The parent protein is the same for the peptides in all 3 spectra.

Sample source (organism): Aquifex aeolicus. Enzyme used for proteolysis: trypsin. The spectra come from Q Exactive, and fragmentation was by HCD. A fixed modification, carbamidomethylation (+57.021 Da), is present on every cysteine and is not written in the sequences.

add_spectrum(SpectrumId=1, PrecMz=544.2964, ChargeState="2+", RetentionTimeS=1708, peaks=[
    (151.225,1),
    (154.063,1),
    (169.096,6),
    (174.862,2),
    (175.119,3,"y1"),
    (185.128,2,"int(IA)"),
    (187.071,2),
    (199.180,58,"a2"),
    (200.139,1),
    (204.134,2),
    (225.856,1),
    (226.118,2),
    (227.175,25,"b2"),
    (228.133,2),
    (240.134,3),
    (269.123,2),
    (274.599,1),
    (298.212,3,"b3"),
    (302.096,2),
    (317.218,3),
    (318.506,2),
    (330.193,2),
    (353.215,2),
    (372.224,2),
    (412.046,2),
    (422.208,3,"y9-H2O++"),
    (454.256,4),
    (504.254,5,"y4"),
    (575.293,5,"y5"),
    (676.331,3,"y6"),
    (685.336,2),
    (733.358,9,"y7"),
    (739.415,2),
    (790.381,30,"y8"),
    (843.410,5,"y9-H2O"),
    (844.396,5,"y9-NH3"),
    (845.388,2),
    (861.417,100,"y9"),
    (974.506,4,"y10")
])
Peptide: LIAGGTANNTR
Posterior probability: 0.99

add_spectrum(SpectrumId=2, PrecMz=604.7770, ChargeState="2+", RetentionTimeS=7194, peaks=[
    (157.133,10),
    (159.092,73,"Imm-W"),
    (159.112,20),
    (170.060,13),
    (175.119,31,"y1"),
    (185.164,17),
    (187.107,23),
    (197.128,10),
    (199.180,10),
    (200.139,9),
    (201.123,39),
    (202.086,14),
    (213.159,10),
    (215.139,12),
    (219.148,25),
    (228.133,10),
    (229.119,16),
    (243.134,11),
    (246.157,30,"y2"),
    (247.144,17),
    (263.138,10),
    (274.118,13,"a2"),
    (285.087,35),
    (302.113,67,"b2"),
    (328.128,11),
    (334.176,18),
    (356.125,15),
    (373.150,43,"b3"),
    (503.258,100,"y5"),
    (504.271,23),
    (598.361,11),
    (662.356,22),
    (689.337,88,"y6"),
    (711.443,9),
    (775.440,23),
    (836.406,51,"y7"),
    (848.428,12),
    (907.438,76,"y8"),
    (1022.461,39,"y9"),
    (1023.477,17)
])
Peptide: WDAFWGAEAR
Posterior probability: 0.99

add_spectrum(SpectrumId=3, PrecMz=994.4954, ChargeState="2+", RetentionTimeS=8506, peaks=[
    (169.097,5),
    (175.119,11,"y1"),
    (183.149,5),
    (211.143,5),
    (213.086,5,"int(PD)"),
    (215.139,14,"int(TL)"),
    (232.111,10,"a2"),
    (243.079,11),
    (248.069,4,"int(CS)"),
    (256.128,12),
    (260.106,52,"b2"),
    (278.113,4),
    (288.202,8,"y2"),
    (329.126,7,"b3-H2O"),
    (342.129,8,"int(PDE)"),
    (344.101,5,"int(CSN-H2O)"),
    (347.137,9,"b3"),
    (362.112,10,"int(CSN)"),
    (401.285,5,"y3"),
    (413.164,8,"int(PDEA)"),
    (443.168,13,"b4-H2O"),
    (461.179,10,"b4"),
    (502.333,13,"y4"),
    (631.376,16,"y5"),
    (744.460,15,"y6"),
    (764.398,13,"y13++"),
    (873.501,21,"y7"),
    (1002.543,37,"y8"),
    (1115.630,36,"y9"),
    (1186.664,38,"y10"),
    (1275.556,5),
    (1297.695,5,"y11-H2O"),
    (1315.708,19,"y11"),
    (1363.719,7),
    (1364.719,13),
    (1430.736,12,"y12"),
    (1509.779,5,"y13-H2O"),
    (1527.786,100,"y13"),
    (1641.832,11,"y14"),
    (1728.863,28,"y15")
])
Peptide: VCSNPDEALEEIETLLR
Posterior probability: 0.90

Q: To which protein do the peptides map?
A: Succinyl-CoA ligase beta subunit (sucC1, O67330).

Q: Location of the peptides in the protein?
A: VCSNPDEALEEIETLLR (62-78), WDAFWGAEAR (178-187), LIAGGTANNTR (321-331).

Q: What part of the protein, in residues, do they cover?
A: 9% of the sequence (38 out of 436 residues).